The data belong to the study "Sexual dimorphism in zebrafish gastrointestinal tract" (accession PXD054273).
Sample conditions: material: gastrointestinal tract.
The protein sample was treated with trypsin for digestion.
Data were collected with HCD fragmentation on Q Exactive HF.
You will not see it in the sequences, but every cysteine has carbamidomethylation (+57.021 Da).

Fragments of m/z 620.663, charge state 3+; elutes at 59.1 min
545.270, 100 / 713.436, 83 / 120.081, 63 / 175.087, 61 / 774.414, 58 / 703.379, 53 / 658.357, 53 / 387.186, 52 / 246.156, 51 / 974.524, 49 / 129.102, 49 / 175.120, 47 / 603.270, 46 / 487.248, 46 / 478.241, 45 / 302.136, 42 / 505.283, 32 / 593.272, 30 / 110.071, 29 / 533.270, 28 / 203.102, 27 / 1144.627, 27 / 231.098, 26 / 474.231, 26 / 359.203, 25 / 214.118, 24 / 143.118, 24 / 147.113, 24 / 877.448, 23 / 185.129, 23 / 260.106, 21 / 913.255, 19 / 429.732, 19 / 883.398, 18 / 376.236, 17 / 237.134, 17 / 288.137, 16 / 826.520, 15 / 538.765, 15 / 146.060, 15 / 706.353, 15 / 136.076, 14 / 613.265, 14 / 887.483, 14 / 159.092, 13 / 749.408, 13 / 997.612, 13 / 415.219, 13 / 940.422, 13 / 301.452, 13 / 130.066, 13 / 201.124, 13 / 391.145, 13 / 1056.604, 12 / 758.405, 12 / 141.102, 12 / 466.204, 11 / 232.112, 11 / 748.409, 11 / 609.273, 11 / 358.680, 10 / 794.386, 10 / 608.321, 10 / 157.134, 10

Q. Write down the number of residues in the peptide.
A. The peptide is 18 residues long.

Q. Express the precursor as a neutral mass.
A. Taking the proton mass 1.00728 off the m/z and then multiplying by 3 gives 1858.967 Da.

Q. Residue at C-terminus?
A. It is arginine (R).

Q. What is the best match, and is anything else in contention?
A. HVDNHIGISIAGLTADAR - 0.99

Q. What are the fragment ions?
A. immonium H = 110.071; y1 = 175.120; b2 = 237.134; y2 = 246.156; b5(2+) = 302.136; b6(2+) = 358.680; b7(2+) = 387.186; b4 = 466.204; b9-H2O(2+) = 478.241; b9(2+) = 487.248; y5 = 533.270; b5 = 603.270; y7 = 703.379; y8 = 774.414; y9 = 887.483; y10 = 974.524; y12 = 1144.627